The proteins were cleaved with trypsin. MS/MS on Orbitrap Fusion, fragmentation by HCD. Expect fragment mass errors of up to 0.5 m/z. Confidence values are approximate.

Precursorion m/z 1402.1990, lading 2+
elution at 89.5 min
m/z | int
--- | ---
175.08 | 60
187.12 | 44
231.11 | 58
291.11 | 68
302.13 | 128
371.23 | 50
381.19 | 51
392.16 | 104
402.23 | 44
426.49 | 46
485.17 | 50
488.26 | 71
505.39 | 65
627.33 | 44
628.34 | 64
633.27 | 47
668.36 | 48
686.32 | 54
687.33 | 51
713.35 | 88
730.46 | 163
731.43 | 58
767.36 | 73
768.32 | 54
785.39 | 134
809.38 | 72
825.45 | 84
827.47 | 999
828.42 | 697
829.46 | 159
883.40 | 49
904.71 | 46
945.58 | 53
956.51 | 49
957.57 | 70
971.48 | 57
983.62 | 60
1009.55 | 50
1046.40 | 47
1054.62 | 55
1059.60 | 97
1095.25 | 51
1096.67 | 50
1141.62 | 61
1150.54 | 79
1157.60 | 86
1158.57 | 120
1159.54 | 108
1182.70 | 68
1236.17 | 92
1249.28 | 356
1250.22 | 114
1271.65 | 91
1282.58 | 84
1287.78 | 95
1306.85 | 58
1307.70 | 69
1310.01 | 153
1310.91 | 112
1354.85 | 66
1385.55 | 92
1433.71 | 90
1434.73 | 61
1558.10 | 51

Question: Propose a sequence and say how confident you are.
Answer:
* TEAVSPTVSQLSAVFENSEPPGALTSGK (confidence 99%)

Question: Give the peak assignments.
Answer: y(3)+ +SGK 291.11; y(4)+ +T 392.16; y(5)+ +L 505.39; y(7)+ +GA 633.27; y(8)+ +P 730.46; y(9)+ +P 827.47; y(10)+ +E 956.51; y(12)+ +NS 1157.60; y(14)+ +FE 1433.71; y(21)++ 1059.60; y(23)++ +PT 1158.57; b(2)+ +TE 231.11; b(3)+ +A 302.13; b(7)+ 686.32; b(8)+ +V 785.39; b(13)+ 1271.65; y(2)-NH3+ 187.12; y(8)-NH3+ 713.35; y(9)-H2O+ 809.38; b(7)-H2O+ 668.36; b(8)-H2O+ 767.36; b(10)-NH3+ 983.62; b(11)-NH3+ 1096.67; b(12)-H2O+ 1182.70; y(8)+ 13C 731.43; y(14)+ 13C 1434.73

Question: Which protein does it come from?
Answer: Neurabin-1 (Ppp1r9a, H3BJD6), residues 195 to 222.